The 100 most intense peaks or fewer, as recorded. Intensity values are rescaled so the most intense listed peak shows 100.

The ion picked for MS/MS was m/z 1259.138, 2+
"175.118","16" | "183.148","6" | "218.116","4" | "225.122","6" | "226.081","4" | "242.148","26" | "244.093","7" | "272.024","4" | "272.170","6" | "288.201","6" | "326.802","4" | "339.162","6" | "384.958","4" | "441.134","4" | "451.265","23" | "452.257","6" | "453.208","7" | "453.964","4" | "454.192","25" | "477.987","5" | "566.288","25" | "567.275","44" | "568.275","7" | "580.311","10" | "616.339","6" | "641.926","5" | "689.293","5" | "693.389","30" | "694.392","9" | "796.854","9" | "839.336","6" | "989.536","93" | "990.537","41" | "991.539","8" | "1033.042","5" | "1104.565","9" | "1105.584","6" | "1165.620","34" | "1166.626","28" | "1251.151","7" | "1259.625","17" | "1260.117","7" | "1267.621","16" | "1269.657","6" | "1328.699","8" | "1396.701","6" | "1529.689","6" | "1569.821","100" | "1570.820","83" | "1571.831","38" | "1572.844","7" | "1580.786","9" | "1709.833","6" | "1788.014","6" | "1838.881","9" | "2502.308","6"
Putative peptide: (pyro)-QVQNLLEEANKYDPIYGSSLPR
Assignment confidence: very high
Calculated mass: 2516.2547 Da
Bonds covered: 12 of 21
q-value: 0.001
Source protein: Histone-lysine N-methyltransferase, H3 lysine-79 specific (DOT1, Q04089)
Taxon: Saccharomyces cerevisiae
Precursor neutral mass: 2516.261 Da
Identified fragments: y(1) 175.12, y(2) 272.17, y(6) 616.34, y(9) 989.54, y(10) 1104.57, y(11) 1267.62, y(14) 1580.79, y(15) 1709.83, y(16) 1838.88, y(18)++ 1033.04, b(3) 339.16, b(4) 453.21, b(5) 566.29, y(9) 13C 990.54, y(9) 13C2 991.54

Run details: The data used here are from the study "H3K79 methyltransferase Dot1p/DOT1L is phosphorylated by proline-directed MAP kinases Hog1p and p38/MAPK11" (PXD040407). Organism(s): Saccharomyces cerevisiae. Peptides analysed by nano-LC-MS/MS with HCD on an Orbitrap (Q Exactive). The sample: material: purified Dot1p protein (gel band). Proteolysis: trypsin. The instrument in this experiment was Q Exactive HF.